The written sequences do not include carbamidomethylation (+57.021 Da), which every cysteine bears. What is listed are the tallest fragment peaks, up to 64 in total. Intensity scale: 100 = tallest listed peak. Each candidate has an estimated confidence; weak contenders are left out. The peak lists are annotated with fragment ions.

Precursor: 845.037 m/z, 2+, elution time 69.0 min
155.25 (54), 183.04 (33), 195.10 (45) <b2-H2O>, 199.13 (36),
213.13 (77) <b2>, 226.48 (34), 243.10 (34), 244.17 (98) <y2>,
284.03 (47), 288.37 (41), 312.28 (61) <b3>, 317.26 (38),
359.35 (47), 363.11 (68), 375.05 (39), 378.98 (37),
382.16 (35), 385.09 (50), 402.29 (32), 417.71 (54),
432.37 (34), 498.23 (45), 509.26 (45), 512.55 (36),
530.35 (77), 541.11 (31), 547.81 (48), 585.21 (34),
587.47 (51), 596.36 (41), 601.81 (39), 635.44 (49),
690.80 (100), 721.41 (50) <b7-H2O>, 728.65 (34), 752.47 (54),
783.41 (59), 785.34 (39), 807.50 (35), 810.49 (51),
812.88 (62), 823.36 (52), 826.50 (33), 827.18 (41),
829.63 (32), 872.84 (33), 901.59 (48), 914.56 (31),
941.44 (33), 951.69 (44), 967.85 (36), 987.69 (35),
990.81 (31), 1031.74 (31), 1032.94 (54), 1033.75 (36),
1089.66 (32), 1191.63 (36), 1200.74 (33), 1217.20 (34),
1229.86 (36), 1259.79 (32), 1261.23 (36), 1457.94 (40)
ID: LVVLTVNKPAPLTVPK
Probability correct: 60%
Precursor neutral mass: 1688.059 Da

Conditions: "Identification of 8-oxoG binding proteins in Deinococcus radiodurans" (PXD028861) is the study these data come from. The specimen is from Deinococcus radiodurans R1 = ATCC 13939 = DSM 20539. Sample conditions: strain: R1 (ATCC 13939); material: whole-cell lysate; genotype: wild type; treatment: 8-oxoG-modified RNA bait; medium: TGY; time: harvested at OD600 0.8; extract: RNA affinity pull-down eluate. The digesting enzyme was trypsin. How were the ions fragmented? By HCD. The fragment scans are low resolution (about ±0.5 m/z).